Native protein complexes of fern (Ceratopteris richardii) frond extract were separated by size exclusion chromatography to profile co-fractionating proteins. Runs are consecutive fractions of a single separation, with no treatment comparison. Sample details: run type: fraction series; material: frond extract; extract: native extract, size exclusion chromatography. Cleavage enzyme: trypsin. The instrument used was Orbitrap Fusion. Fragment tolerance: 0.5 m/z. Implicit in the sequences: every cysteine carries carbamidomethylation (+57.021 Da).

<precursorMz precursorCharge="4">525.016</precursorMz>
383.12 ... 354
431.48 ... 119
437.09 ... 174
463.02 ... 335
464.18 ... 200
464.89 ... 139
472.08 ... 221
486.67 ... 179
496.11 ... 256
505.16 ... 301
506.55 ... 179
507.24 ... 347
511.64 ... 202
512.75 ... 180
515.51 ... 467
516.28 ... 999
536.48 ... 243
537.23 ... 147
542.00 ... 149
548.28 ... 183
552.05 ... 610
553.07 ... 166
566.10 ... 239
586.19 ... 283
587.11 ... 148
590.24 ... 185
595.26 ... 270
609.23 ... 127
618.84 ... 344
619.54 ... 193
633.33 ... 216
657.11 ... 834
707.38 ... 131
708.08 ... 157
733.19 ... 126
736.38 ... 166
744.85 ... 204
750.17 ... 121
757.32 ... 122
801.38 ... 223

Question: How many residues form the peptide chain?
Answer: The peptide has 17 residues.

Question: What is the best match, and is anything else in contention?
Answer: KAEDFDKYQAYELIHAR
Conf.: 99%
Other contenders: none

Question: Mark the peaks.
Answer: y3+ at 383.12 | y8++ at 486.67 | y4+ at 496.11 | y13+++ at 552.05 | y5+ at 609.23 | y16+++ at 657.11 | b12++ or y12-H2O++ at 744.85 | b13++ at 801.38

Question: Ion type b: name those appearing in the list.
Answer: b13.

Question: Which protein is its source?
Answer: Chlorophyll a-b binding protein, chloroplastic (KP509_04G028300, A0A8T2UXT2), residues 101 to 117.

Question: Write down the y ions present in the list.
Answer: y3, y4, y5, y8, y13 and y16.